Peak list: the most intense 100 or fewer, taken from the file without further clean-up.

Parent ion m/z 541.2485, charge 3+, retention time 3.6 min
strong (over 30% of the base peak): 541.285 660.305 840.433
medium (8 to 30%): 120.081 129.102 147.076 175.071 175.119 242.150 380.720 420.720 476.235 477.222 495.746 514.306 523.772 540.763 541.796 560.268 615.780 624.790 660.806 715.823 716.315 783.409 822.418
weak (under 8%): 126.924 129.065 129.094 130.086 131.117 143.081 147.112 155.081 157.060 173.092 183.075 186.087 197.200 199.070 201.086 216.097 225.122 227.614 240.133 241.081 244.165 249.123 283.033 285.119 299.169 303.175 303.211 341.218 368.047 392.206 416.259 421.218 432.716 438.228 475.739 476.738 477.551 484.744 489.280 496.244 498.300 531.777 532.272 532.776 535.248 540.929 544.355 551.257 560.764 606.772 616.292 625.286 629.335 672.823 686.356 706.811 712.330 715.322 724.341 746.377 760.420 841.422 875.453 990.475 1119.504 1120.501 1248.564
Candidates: {"SSQAEEDDSEKIQR": "firm, 99%"}
PTMs: none; Elemental formula: C63H104N20O30; Calculated monoisotopic mass: 1620.7227 Da; Order not shown by the fragments: S9-E10
Peak labels: 175.119 [y1], 303.175 [y2], 416.259 [y3], 544.355 [y4], 760.420 [y6], 380.720 [y6 2+], 875.453 [y7], 438.228 [y7 2+], 990.475 [y8], 495.746 [y8 2+], 1119.504 [y9], 560.268 [y9 2+], 1248.564 [y10], 624.790 [y10 2+], 660.305 [y11 2+], 724.341 [y12 2+], 175.071 [b2], 551.257 [y9-H2O 2+], 615.780 [y10-H2O 2+], 715.322 [y12-H2O 2+], 715.823 [y12-NH3 2+], 157.060 [b2-H2O], 285.119 [b3-H2O], 147.076 [a2], 535.248 [prec-H2O 3+], 173.092 [int AE-CO], 183.075 [int AE-H2O], 201.086 [int AE], 216.097 [int SQ], 242.150 [int IQ], 496.244 [y8 2+ isotope], 625.286 [y10 2+ isotope], 660.806 [y11 2+ isotope], 1120.501 [y9 isotope]

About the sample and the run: The sample was digested using trypsin. Method used for fragmentation: HCD.